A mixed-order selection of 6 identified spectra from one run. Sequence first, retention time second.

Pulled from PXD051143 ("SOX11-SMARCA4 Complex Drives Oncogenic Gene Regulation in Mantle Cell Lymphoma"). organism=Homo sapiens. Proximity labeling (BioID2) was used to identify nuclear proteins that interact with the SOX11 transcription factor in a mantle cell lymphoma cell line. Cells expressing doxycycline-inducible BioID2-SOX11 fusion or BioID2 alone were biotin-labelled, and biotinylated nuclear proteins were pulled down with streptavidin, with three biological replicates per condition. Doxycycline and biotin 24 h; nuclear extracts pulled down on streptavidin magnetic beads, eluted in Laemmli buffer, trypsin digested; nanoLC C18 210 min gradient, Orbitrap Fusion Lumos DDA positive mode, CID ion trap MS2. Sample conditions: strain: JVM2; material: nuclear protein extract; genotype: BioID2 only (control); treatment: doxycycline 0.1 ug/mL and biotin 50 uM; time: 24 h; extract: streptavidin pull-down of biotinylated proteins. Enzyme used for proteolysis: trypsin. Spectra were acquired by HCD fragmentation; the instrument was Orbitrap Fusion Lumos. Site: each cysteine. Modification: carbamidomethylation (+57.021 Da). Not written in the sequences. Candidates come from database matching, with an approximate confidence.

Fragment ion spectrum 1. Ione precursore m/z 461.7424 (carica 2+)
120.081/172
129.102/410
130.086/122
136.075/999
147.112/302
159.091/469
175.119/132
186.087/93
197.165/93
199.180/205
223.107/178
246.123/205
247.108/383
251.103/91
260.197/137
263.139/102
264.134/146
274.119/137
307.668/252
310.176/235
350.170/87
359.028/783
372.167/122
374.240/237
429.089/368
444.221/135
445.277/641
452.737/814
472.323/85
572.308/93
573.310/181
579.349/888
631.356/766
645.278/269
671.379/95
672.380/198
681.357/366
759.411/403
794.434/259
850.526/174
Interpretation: QYWANLK
Estimated confidence: confident, 99%
Assigned peaks: 129.102 [y1-18], 130.086 [y1-17], 136.075 [Y immonium], 147.112 [y1], 159.091 [W immonium], 186.087 [int. AN], 260.197 [y2], 264.134 [a2], 274.119 [b2-18], 307.668 [y5-17^2+], 372.167 [int. WAN], 374.240 [y3], 445.277 [y4], 452.737 [p-18^2+], 631.356 [y5], 645.278 [b5-18]
Retention time: 32.6 min

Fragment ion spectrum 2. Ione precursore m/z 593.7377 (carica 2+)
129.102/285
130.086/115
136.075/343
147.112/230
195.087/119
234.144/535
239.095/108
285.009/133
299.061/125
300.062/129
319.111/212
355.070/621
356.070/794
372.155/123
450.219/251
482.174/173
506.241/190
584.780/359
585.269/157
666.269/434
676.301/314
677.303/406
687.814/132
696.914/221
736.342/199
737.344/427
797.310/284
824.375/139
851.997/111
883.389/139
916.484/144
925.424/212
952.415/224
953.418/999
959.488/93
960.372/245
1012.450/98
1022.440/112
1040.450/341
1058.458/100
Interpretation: EPYMCAQCK
Estimated confidence: confident, 99%
Assigned peaks: 129.102 [y1-18], 130.086 [y1-17], 136.075 [Y immonium], 147.112 [y1], 372.155 [b3-18], 506.241 [y4], 666.269 [y5], 797.310 [y6], 960.372 [y7]
Retention time: 14.1 min

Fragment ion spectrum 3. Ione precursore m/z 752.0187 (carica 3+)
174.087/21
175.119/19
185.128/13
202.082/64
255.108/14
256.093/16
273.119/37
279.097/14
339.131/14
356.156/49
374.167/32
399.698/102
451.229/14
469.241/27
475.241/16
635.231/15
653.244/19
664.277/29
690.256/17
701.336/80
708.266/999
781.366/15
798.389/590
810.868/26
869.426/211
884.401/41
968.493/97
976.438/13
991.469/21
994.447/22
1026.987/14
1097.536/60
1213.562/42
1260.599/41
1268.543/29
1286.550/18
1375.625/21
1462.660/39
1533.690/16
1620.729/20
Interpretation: NSATLFSASDYEVAPPEYHR
Estimated confidence: confident, 99%
Assigned peaks: 174.087 [a2], 175.119 [y1], 202.082 [b2], 255.108 [b3-18], 256.093 [b3-17], 273.119 [b3], 279.097 [int. DY], 356.156 [b4-18], 374.167 [b4], 399.698 [y6^2+], 469.241 [b5-18], 475.241 [y3], 701.336 [y5], 781.366 [y6-17], 798.389 [y6], 810.868 [y14^2+], 869.426 [y7], 884.401 [y15^2+], 968.493 [y8], 976.438 [b10-18], 991.469 [y17^2+], 994.447 [b10], 1026.987 [y18^2+], 1097.536 [y9], 1260.599 [y10], 1268.543 [b12-18], 1286.550 [b12], 1375.625 [y11], 1462.660 [y12], 1533.690 [y13], 1620.729 [y14]
Retention time: 48.7 min

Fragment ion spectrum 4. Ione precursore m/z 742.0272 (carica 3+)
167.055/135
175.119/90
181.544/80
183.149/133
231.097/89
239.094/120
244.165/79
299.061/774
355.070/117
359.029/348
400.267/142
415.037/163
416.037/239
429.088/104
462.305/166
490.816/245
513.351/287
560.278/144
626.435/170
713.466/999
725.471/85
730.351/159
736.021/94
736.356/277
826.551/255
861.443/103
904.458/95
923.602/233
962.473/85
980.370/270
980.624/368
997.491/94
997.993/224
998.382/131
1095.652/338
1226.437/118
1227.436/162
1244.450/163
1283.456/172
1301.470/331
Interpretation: ETADSHENNMDGPISLIRPK
Estimated confidence: confident, 99%
Assigned peaks: 231.097 [b2], 244.165 [y2], 400.267 [y3], 462.305 [y8^2+], 490.816 [y9^2+], 513.351 [y4], 626.435 [y5], 713.466 [y6], 736.021 [p-18^3+], 736.356 [p-17^3+], 826.551 [y7], 904.458 [y16^2+], 923.602 [y8], 980.370 [b9-18], 980.624 [y9], 997.491 [y18^2+], 998.382 [b9], 1095.652 [y10], 1226.437 [b11-18], 1227.436 [b11-18 isotope], 1244.450 [b11], 1283.456 [b12-18], 1301.470 [b12]
Retention time: 37.5 min

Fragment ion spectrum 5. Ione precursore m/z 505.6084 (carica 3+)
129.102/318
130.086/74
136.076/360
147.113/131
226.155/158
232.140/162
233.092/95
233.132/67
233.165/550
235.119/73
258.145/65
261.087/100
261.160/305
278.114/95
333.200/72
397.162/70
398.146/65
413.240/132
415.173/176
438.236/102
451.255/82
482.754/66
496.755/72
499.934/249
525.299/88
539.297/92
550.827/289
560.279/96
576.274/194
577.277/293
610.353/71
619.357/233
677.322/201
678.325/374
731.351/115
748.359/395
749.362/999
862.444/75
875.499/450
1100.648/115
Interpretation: YNHPKPNLLYQK
Estimated confidence: confident, 99%
Assigned peaks: 129.102 [y1-18], 130.086 [y1-17], 136.076 [Y immonium], 147.113 [y1], 258.145 [y2-17], 261.087 [b2-17], 278.114 [b2], 397.162 [b3-18], 398.146 [b3-17], 413.240 [y10^3+], 415.173 [b3], 438.236 [y3], 451.255 [y11^3+], 482.754 [b8^2+], 499.934 [p-17^3+], 539.297 [b9^2+], 550.827 [y9^2+], 619.357 [y10^2+], 875.499 [y7], 1100.648 [y9]
Retention time: 16.5 min

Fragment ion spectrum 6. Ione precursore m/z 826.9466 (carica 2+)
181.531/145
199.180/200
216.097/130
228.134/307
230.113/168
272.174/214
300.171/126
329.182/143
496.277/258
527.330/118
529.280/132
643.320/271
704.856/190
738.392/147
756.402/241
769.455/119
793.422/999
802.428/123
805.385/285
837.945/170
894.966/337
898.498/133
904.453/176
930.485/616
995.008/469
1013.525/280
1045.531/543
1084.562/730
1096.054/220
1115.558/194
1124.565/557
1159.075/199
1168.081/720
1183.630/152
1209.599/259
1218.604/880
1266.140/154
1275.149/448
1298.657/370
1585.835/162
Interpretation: ILQDVADEEIAALPR
Estimated confidence: confident, 99%
Assigned peaks: 199.180 [a2], 272.174 [y2], 527.330 [y5], 704.856 [y13-18^2+], 769.455 [y7], 898.498 [y8], 1013.525 [y9], 1084.562 [y10], 1183.630 [y11], 1298.657 [y12]
Retention time: 58.4 min